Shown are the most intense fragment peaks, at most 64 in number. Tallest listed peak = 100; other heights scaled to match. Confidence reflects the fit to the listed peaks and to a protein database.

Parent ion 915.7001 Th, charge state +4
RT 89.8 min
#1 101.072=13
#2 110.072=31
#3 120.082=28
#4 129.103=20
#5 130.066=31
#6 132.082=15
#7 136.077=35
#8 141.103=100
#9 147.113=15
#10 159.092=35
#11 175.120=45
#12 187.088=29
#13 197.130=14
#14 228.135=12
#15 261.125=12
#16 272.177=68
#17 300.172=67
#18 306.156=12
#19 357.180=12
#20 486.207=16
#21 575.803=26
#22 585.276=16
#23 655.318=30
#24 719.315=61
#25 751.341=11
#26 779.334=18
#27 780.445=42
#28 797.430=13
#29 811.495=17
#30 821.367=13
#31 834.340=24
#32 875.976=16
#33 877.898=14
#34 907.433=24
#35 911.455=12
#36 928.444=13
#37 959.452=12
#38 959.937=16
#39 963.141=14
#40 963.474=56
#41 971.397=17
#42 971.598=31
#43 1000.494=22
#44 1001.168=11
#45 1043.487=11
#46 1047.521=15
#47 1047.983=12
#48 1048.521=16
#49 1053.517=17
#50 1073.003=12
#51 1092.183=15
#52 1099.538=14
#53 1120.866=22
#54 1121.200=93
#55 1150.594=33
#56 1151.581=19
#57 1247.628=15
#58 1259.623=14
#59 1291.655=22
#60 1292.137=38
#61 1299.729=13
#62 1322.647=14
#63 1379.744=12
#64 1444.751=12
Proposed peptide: LWSEEQPAHPLQVGAVYLGEEELLHDPM[Oxidation]GQDR (0.90)
PTMs: oxidation on M28 | Elemental formula: C161H243N43O53S | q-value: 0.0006 | Observed mass: 3658.771 Da
Fragment ions:
imm(Q) 101.072
imm(H) 110.072
imm(Y) 136.077
imm(W) 159.092
y1 175.120
VGA internal 228.135
a2 272.177
b2 300.172
PAH internal 306.156
y8++ 486.207
y6-CH4SO 655.318
y6 719.315
y14++ 821.367
y7 834.340
y15++ 877.898
y16++ 959.452
y26+++ 963.141
y8 971.397
y19++ 1073.003
y30+++ 1120.866
y23++ 1291.655

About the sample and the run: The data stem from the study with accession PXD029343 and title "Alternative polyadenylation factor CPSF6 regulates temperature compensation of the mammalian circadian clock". Species sampled: Homo sapiens. Sample details: strain: U-2 OS; material: cells. Digested with trypsin. MS instrument: Q Exactive HF | fragmentation: HCD.